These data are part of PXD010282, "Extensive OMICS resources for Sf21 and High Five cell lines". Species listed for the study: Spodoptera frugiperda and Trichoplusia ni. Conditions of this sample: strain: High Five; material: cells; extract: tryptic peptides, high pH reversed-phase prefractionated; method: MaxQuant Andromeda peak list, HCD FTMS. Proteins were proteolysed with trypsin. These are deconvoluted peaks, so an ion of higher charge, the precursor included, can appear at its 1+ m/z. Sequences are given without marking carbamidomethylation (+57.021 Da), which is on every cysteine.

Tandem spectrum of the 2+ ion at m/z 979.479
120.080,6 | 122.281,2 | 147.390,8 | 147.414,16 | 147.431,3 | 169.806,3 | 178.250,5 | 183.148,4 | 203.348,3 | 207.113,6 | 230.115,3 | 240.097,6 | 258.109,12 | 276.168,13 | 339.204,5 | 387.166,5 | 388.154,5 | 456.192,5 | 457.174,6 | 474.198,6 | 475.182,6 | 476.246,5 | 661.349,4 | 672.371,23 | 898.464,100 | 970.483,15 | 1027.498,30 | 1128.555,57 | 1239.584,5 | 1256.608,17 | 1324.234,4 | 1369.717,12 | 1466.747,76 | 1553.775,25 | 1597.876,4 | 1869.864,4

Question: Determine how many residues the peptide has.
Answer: Peptide length = 17 residues.

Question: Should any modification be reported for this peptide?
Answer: No, there is none to report.

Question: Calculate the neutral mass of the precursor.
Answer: 1956.943 Da, the result of (m/z minus 1.00728) times 2.

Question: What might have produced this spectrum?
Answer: QEFSPLQTEPEPVAETR, very high

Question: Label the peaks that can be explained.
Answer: imm(F) at 120.080; a2 at 230.115; b2-H2O at 240.097; b2 at 258.109; y2 at 276.168; internal PLQ at 339.204; b3-H2O at 387.166; b3-NH3 at 388.154; b4-H2O at 474.198; b4-NH3 at 475.182; y4 at 476.246; y6 at 672.371; y8 at 898.464; parent-H2O^2 at 970.483; y9 at 1027.498; y10 at 1128.555; y11-NH3 at 1239.584; y11 at 1256.608; y12 at 1369.717; y13 at 1466.747; b14 at 1553.775

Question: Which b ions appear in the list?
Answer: b2 and b14.

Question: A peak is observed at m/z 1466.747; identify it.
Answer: The peak at m/z 1466.747 is assigned to y13, which represents the last 13 residues (PLQTEPEPVAETR), charge 1+.

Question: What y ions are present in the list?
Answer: y2, y4, y6, y8, y9, y10, y11, y12 and y13.

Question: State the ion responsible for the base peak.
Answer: The peak at m/z 898.464 is the ion y8, which here means the last 8 residues (PEPVAETR), charge 1+.